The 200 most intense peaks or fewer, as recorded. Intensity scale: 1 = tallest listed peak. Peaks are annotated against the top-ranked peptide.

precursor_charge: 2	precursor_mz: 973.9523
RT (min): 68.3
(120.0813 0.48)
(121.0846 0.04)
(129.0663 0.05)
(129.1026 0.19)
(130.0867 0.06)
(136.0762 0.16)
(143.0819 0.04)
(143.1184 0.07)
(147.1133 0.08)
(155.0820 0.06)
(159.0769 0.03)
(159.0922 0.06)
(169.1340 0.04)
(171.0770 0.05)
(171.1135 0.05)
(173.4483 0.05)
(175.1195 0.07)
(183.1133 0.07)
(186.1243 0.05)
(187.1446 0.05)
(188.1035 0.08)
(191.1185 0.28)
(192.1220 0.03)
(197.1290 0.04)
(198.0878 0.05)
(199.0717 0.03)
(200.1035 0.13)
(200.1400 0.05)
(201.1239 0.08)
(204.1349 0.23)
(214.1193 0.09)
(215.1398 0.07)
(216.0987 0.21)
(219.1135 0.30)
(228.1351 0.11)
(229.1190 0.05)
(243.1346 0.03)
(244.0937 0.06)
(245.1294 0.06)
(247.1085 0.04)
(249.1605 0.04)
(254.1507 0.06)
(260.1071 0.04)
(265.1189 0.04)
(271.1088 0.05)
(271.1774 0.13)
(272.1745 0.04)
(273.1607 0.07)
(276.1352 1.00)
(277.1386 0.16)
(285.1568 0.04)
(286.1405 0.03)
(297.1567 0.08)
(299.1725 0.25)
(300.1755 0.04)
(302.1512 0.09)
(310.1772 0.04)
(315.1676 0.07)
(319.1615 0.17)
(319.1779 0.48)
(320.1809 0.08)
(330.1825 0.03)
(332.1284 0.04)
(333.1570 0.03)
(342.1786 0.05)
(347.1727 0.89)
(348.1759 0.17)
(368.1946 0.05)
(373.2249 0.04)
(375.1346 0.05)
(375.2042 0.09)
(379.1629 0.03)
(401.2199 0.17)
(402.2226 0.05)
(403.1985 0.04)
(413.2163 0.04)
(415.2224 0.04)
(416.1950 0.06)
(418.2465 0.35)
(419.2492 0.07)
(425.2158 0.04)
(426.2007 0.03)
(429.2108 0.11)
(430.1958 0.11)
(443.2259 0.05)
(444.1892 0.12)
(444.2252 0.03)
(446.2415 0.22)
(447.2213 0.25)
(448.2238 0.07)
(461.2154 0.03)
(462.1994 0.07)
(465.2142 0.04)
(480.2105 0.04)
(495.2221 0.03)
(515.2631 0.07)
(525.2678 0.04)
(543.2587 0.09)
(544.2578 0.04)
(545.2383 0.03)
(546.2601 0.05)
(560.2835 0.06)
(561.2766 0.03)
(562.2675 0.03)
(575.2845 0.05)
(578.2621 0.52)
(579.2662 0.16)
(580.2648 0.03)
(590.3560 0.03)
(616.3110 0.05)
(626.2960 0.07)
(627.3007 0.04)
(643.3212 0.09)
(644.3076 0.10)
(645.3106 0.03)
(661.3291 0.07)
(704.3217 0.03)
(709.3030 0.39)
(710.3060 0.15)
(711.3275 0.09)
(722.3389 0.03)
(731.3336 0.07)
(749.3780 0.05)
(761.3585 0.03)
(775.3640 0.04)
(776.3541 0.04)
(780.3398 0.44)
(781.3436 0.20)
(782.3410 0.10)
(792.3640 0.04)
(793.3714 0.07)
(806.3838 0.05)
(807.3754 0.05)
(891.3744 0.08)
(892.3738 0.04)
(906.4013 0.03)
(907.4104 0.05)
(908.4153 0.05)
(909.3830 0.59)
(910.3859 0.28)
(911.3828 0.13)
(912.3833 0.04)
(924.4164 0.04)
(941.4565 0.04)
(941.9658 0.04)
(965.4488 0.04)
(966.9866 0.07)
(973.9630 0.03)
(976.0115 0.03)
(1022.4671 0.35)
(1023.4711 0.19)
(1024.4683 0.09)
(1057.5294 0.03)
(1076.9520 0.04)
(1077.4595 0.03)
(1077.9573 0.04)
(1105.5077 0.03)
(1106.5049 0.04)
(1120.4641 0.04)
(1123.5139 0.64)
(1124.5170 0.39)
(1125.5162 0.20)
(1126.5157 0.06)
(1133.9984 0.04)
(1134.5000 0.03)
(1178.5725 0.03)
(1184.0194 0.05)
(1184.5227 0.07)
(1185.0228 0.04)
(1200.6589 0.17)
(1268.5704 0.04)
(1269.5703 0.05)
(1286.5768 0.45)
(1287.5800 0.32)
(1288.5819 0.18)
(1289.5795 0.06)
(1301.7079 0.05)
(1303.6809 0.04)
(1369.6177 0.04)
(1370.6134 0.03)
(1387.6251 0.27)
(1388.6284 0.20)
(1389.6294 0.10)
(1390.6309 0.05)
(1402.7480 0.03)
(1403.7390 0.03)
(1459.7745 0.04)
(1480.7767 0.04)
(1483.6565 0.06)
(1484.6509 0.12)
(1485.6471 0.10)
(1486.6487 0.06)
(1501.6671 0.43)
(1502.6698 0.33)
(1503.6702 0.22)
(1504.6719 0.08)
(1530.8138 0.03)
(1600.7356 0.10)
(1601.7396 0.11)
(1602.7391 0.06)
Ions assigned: 147.1133 -> y(1) +K, 204.1349 -> y(2) +G, 319.1615 -> y(3) +D, 447.2213 -> y(4) +Q, 578.2621 -> y(5) +M, 709.3030 -> y(6) +M, 780.3398 -> y(7) +A, 909.3830 -> y(8) +E, 1022.4671 -> y(9) +I, 1123.5139 -> y(10) +T, 1286.5768 -> y(11) +Y, 1387.6251 -> y(12) +T, 1501.6671 -> y(13) +N, 1600.7356 -> y(14) +V, 219.1135 -> b(2) +FA, 276.1352 -> b(3) +G, 347.1727 -> b(4) +A, 446.2415 -> b(5) +V, 560.2835 -> b(6) +N, 661.3291 -> b(7) +T, 129.1026 -> y(1)-H2O, 130.0867 -> y(1)-NH3, 186.1243 -> y(2)-H2O, 429.2108 -> y(4)-H2O, 430.1958 -> y(4)-NH3, 891.3744 -> y(8)-H2O, 1105.5077 -> y(10)-H2O, 1268.5704 -> y(11)-H2O, 1369.6177 -> y(12)-H2O, 1484.6509 -> y(13)-NH3, 792.3640 -> y(14)-NH3^2, 543.2587 -> b(6)-NH3, 643.3212 -> b(7)-H2O, 644.3076 -> b(7)-NH3, 806.3838 -> b(8)-H2O, 807.3754 -> b(8)-NH3, 1483.6565 -> b(14)-NH3, 191.1185 -> a(2), 319.1779 -> a(4), 418.2465 -> a(5), 965.4488 -> precursor-NH3^2, 129.0663 -> internal AG, 143.1184 -> internal AV-CO, 171.1135 -> internal AV, 187.1446 -> internal TI-CO, 188.1035 -> internal NT-CO, 197.1290 -> internal TI-H2O, 198.0878 -> internal NT-H2O, 200.1035 -> internal AGA, 214.1193 -> internal VN, 215.1398 -> internal TI, 216.0987 -> internal NT, 228.1351 -> internal GAV, 243.1346 -> internal IE, 244.0937 -> internal QD, 247.1085 -> internal TY-H2O, 260.1071 -> internal MQ, 265.1189 -> internal TY, 285.1568 -> internal AVN, 297.1567 -> internal VNT-H2O, 299.1725 -> internal AGAV, 315.1676 -> internal VNT, 332.1284 -> internal EAM, 342.1786 -> internal GAVN, 375.1346 -> internal MQD, 379.1629 -> internal NTY, 415.2224 -> internal TIEA, 480.2105 -> internal NTYT, 120.0813 -> imm. F, 136.0762 -> imm. Y, 121.0846 -> imm. F+i, 192.1220 -> a(2)+i, 277.1386 -> b(3)+i, 300.1755 -> internal AGAV+i, 320.1809 -> a(4)+i, 348.1759 -> b(4)+i, 419.2492 -> a(5)+i, 448.2238 -> y(4)+i, 544.2578 -> b(6)-NH3+i, 579.2662 -> y(5)+i, 580.2648 -> y(5)+2i, 645.3106 -> b(7)-NH3+i, 710.3060 -> y(6)+i, 781.3436 -> y(7)+i, 782.3410 -> y(7)+2i, 892.3738 -> y(8)-H2O+i, 910.3859 -> y(8)+i, 911.3828 -> y(8)+2i, 912.3833 -> y(8)+3i, 1023.4711 -> y(9)+i, 1024.4683 -> y(9)+2i, 1106.5049 -> y(10)-H2O+i, 1124.5170 -> y(10)+i, 1125.5162 -> y(10)+2i, 1126.5157 -> y(10)+3i, 1269.5703 -> y(11)-H2O+i, 1287.5800 -> y(11)+i, 1288.5819 -> y(11)+2i, 1289.5795 -> y(11)+3i, 1370.6134 -> y(12)-H2O+i, 1388.6284 -> y(12)+i, 1389.6294 -> y(12)+2i, 1390.6309 -> y(12)+3i, 1485.6471 -> y(13)-NH3+i, 1486.6487 -> y(13)-NH3+2i, 1502.6698 -> y(13)+i, 1503.6702 -> y(13)+2i, 1504.6719 -> y(13)+3i, 1601.7396 -> y(14)+i, 1602.7391 -> y(14)+2i
Likeliest peptide: FAGAVNTYTIEAMMQDGK
Posterior probability: 0.99
Chemical formula: C84H131N21O28S2; Error: -0.7 ppm; Share of listed intensity explained: 79%; Bond coverage: 16 of 17; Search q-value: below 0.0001; Neutral mass: 1945.890 Da; Order taken from the database: F1-A2

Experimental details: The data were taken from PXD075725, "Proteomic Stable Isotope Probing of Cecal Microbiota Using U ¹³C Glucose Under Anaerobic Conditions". The peptides come from proteins digested with trypsin. Which instrument and fragmentation? Orbitrap Fusion Lumos and HCD.